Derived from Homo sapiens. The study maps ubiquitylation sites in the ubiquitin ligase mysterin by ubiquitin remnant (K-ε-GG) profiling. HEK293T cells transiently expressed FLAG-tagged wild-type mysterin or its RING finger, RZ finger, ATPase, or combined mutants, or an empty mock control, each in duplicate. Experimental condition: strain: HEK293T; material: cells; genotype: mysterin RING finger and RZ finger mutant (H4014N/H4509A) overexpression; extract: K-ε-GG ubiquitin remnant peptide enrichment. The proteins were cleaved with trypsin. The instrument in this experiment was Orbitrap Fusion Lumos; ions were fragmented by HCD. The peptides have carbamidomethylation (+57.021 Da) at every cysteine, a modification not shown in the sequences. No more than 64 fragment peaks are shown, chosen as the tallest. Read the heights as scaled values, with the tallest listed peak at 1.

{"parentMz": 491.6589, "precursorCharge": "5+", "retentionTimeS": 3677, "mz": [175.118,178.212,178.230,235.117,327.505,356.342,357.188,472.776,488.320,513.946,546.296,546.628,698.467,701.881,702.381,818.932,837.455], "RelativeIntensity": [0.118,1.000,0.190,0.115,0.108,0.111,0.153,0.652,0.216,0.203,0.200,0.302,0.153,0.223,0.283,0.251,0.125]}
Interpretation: GGK(+114.04)YAINPHLTEDQRFPQLR
Assignment confidence: very likely
Elemental formula: C108H168N34O32
Calculated mass: 2453.2564 Da
Share of listed intensity explained: 54%
Cleavages seen: 6 of 19
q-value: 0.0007
From protein: RNA-binding protein NOB1 (NOB1, Q9ULX3)
Protein positions: 331-350
Species: Homo sapiens
Measured neutral mass: 2453.258 Da
Order taken from the database: G1-K3, Y4-N7, L10-D13, Q14-L19
Identified fragments: 472.776 -> y7(2+), 546.628 -> y13(3+) 13C, 702.381 -> y11(2+) 13C, 818.932 -> y13(2+), 701.881 -> y11(2+), 513.946 -> y12(3+), 546.296 -> y13(3+), 357.188 -> b3, 175.118 -> y1